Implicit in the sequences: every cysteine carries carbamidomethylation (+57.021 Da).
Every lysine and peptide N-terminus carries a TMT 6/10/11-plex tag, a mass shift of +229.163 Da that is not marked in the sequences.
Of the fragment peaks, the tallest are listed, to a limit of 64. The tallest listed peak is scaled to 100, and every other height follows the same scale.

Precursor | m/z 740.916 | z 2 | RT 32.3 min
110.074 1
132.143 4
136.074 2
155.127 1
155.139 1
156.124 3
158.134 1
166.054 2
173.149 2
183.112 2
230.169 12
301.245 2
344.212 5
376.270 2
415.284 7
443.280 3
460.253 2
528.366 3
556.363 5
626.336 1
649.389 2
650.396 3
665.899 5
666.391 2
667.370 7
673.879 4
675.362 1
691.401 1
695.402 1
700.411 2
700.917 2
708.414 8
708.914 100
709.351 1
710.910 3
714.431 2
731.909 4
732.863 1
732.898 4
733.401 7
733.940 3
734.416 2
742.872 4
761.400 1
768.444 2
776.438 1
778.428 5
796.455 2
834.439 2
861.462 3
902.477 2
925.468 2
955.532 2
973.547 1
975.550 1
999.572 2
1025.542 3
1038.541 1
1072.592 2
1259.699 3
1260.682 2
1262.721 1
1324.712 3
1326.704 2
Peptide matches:
  NVLM(+15.99)ECLK | 0.90
PTMs: oxidation on M4 | Calculated monoisotopic mass: 1479.8195 Da | Share of listed intensity explained: 57% | Observed mass: 1479.817 Da
Peak annotations:
110.074 1 ?
132.143 4 ?
136.074 2 ?
155.127 1 ?
155.139 1 ?
156.124 3 ?
158.134 1 ?
166.054 2 ?
173.149 2 ?
183.112 2 ?
230.169 12 cleaved tag
301.245 2 ?
344.212 5 b1+
376.270 2 y1+
415.284 7 a2+
443.280 3 b2+
460.253 2 ?
528.366 3 a3+
556.363 5 b3+
626.336 1 ?
649.389 2 y3+
650.396 3 ?
665.899 5 ?
666.391 2 ?
667.370 7 ?
673.879 4 ?
675.362 1 ?
691.401 1 ?
695.402 1 ?
700.411 2 ?
700.917 2 ?
708.414 8 ?
708.914 100 prec-CH4SO++
709.351 1 ?
710.910 3 ?
714.431 2 ?
731.909 4 prec-H2O++
732.863 1 ?
732.898 4 ?
733.401 7 ?
733.940 3 ?
734.416 2 ?
742.872 4 ?
761.400 1 y4-NH3+
768.444 2 b5-CH4SO+
776.438 1 ?
778.428 5 y4+
796.455 2 ?
834.439 2 ?
861.462 3 y5-CH4SO+
902.477 2 ?
925.468 2 y5+
955.532 2 ?
973.547 1 ?
975.550 1 ?
999.572 2 ?
1025.542 3 ?
1038.541 1 y6+
1072.592 2 ?
1259.699 3 ?
1260.682 2 ?
1262.721 1 ?
1324.712 3 ?
1326.704 2 ?

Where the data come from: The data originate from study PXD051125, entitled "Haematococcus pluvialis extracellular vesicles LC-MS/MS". Experimental condition: organism: Haematococcus pluvialis; material: extracellular vesicles from culture medium; treatment: high light (350 µmol/m2/s) and sodium acetate (45 mM) stress; extract: exosome protein extraction kit, tryptic peptides; method: TMT labelling, HPLC fractionation, LC-MS/MS. Proteolysis was carried out with trypsin.